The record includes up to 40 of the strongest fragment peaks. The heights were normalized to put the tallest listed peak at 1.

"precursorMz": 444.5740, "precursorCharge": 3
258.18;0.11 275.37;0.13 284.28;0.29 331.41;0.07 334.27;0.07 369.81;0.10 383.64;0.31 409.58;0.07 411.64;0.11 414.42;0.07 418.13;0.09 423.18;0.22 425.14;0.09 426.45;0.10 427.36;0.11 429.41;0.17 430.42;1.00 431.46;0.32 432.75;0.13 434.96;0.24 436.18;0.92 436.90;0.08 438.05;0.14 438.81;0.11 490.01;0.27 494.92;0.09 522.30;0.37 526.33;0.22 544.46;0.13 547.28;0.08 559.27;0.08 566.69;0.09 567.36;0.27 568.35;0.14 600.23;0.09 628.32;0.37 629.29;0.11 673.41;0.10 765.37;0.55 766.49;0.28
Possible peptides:
  RFGGPIHHPTGR [very likely]
Chemical formula: C59H90N22O14; Error: -0.4 ppm; Bonds covered: 5 of 11; From protein: RRM domain-containing protein (BEMITA_LOCUS160, A0AAI8Y5W8); Observed mass: 1330.700 Da
Matched peaks:
258.18;0.11 [b5++] 275.37;0.13 [none] 284.28;0.29 [y5++] 331.41;0.07 [none] 334.27;0.07 [none] 369.81;0.10 [none] 383.64;0.31 [b7++] 409.58;0.07 [y7++] 411.64;0.11 [none] 414.42;0.07 [none] 418.13;0.09 [b4] 423.18;0.22 [none] 425.14;0.09 [none] 426.45;0.10 [none] 427.36;0.11 [none] 429.41;0.17 [none] 430.42;1.00 [y4] 431.46;0.32 [y4 iso1] 432.75;0.13 [none] 434.96;0.24 [none] 436.18;0.92 [none] 436.90;0.08 [none] 438.05;0.14 [none] 438.81;0.11 [none] 490.01;0.27 [none] 494.92;0.09 [none] 522.30;0.37 [none] 526.33;0.22 [none] 544.46;0.13 [none] 547.28;0.08 [none] 559.27;0.08 [none] 566.69;0.09 [none] 567.36;0.27 [y5] 568.35;0.14 [none] 600.23;0.09 [none] 628.32;0.37 [b6] 629.29;0.11 [b6 iso1] 673.41;0.10 [none] 765.37;0.55 [b7] 766.49;0.28 [b7 iso1]

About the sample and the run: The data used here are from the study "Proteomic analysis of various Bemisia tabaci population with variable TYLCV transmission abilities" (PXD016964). The sample was obtained from Bemisia tabaci. Sample details: material: whole adult insects; medium: cotton seedlings. Cleavage enzyme: trypsin. Mass spectrometer used: LTQ Orbitrap Velos. The fragment scans are low resolution (about ±0.5 m/z).